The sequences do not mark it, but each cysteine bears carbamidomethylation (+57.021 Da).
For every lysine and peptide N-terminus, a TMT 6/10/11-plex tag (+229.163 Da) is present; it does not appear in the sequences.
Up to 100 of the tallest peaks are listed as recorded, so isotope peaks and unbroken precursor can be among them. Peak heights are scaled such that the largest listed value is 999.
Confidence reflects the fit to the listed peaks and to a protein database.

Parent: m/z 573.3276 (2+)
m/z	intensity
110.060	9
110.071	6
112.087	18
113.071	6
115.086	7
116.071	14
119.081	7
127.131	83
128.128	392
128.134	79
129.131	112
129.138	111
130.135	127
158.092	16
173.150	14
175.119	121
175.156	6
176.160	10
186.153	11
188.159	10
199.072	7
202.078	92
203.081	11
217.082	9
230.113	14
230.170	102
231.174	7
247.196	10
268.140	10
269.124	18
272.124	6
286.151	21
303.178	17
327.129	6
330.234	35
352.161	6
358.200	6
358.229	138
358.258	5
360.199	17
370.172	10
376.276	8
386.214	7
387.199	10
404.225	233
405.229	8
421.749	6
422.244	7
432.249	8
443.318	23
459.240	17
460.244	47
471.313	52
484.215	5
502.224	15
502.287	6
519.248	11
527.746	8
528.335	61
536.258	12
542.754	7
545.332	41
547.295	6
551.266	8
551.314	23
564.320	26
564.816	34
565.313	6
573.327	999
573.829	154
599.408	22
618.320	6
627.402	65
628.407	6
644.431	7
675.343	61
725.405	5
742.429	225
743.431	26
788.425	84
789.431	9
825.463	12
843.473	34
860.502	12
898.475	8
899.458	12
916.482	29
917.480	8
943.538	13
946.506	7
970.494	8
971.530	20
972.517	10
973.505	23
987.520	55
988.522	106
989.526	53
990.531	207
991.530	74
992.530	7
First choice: QIGVDTQR 99%
Modifications: only the fixed ones; Molecular formula: C45[13C]4H85N14[15N]O16; Monoisotopic mass: 1144.6403 Da; Precursor error: +0.3 ppm; Intensity explained: 76%; Cleavages seen: 7 of 7; Neutral mass: 1144.641 Da; Specificity: one end was not made by the enzyme; Order taken from the database: none
Peak assignments: precursor²⁺ at 573.327, tag reporter at 128.128, y3 at 404.225, b5 at 742.429, precursor²⁺ iso1 at 573.829, b1 at 358.229, tag reporter at 130.135, y1 at 175.119, tag reporter at 129.131, tag reporter at 129.138, tag ion at 230.170, y7 at 788.425, tag reporter at 127.131, tag reporter at 128.134, b4 at 627.402, b3 at 528.335, y6 at 675.343, b2 at 471.313, a1 at 330.234, precursor-NH3²⁺ at 564.816, b6 at 843.473, precursor-H2O²⁺ at 564.320, b5 iso1 at 743.431, a2 at 443.318, a4 at 599.408, y2-NH3 at 286.151, b7 at 971.530, imm R-NH3 at 112.087, y2 at 303.178, y1-NH3 at 158.092, y4-NH3 at 502.224, internal TQ at 230.113, a7 at 943.538, b6-H2O at 825.463, y4 at 519.248, y3-NH3 at 387.199, internal DT at 217.082, y7 iso1 at 789.431, y3 iso1 at 405.229, y3-H2O at 386.214, tag ion iso1 at 231.174, internal DT-H2O at 199.072, internal GVD at 272.124, y5 at 618.320, precursor-NH3²⁺ iso1 at 565.313, b4 iso1 at 628.407, b5-NH3 at 725.405

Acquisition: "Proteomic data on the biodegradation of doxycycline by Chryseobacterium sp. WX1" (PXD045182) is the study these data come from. The biological source of the sample is Chryseobacterium sp. P567. A doxycycline-degrading bacterium, Chryseobacterium sp. WX1, was studied to understand the molecular basis of doxycycline degradation. Cells were grown in triplicate in degradation medium with or without doxycycline (50 mg/L) for 24 h, and proteomes were compared by TMT-labelled quantitative proteomics, with the pooled TMT sample fractionated into 14 runs. Sample conditions: strain: WX1; material: cells; time: 24 h; medium: doxycycline degradation medium. enzyme=trypsin. Setup: Orbitrap Exploris 480, HCD.